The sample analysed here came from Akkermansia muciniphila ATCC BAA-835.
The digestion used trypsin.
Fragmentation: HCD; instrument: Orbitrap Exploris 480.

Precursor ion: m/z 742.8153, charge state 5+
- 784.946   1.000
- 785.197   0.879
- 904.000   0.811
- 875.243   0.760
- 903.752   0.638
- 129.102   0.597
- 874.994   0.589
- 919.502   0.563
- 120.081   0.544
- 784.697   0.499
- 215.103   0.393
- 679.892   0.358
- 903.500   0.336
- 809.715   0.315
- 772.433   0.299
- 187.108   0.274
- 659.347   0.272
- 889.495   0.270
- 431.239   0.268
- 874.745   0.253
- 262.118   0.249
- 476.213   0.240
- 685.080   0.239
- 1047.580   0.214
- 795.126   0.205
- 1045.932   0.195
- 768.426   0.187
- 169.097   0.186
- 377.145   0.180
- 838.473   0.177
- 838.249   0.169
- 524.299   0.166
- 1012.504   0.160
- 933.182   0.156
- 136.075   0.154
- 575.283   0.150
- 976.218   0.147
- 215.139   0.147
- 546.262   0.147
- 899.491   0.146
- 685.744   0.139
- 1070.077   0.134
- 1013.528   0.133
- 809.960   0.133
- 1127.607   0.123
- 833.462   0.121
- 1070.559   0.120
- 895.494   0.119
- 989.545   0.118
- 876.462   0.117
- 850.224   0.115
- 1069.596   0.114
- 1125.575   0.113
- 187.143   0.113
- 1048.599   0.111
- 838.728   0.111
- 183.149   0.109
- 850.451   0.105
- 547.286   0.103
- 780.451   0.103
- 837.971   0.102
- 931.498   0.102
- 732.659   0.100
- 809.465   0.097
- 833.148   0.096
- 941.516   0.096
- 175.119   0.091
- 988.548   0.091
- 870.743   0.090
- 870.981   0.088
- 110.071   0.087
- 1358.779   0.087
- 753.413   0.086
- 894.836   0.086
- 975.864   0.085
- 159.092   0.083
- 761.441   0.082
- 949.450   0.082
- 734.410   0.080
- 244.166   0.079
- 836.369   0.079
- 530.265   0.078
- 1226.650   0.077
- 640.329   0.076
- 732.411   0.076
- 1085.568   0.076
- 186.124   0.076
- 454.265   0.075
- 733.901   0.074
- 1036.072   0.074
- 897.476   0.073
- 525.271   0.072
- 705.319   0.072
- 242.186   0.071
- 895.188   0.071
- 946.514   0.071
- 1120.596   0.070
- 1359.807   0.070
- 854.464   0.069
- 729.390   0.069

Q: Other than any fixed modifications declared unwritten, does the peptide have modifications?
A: No.

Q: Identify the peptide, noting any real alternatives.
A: VDFNVPLKDGEITNDARIVAALPTIKFLLDQGAR
Match confidence: confident

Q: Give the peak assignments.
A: [(120.081, "F immonium"), (175.119, "y_1"), (187.108, "a_2"), (215.103, "b_2"), (377.145, "int. DFN"), (431.239, "y_4"), (454.265, "int. PLKD"), (476.213, "b_4"), (524.299, "y_9(2+)"), (546.262, "y_5"), (547.286, "a_5"), (575.283, "b_5"), (640.329, "int. PLKDGE"), (659.347, "y_6"), (679.892, "y_12(2+)"), (685.080, "y_19(3+)"), (761.441, "y_21(3+)"), (772.433, "y_7"), (795.126, "y_22(3+)"), (894.836, "y_25(3+)"), (895.494, "b_8-18"), (919.502, "y_8"), (933.182, "y_26(3+)"), (975.864, "y_27(3+)"), (1045.932, "y_29(3+)"), (1047.580, "y_9"), (1085.568, "b_10"), (1358.779, "y_12")]

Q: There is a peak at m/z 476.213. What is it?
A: The identity of the m/z 476.213 peak is b_4: the first 4 residues (VDFN), charge 1+.

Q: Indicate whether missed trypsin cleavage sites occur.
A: Count: 3. Location: after K8, R17 and K26.

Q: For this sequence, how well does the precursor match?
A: Theory gives m/z 742.8113; the error is then +5.3 ppm.